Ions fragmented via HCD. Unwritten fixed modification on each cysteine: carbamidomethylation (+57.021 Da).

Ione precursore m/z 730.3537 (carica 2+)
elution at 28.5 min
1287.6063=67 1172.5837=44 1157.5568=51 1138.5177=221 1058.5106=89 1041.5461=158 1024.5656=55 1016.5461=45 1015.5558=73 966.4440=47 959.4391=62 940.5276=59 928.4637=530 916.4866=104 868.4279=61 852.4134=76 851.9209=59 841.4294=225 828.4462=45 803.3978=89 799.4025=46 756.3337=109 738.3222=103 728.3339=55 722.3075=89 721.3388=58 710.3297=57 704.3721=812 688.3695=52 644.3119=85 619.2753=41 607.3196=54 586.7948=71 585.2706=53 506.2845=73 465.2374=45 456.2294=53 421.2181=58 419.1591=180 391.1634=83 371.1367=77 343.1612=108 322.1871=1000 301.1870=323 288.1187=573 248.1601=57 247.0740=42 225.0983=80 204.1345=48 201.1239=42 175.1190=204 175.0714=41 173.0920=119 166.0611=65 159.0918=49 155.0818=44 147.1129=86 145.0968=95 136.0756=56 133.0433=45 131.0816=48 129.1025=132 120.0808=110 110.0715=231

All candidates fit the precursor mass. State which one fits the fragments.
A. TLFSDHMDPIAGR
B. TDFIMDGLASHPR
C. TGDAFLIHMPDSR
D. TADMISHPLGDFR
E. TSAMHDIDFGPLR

D, that is, TADMISHPLGDFR. Matched ions (b and y): 1 for A, 1 for B, 1 for C, 18 for D and 4 for E.

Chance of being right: 99%
Annotation:
- 322.1871: y2
- 704.3721: y6
- 288.1187: b3
- 928.4637: y8
- 110.0715: imm(H)
- 841.4294: y7
- 1138.5177: b11
- 175.1190: y1
- 419.1591: b4
- 1041.5461: y9
- 173.0920: b2
- 120.0808: imm(F)
- 756.3337: b7
- 738.3222: b7-H2O
- 145.0968: a2
- 644.3119: y11(2+)
- 391.1634: a4
- 225.0983: int. SH
- 586.7948: y10(2+)
- 1287.6063: y11
- 421.2181: y7(2+)
- 728.3339: a7
- 607.3196: y5
- 1172.5837: y10
- 155.0818: b2-H2O
- 201.1239: int. IS
- 247.0740: int. DM
- 619.2753: b6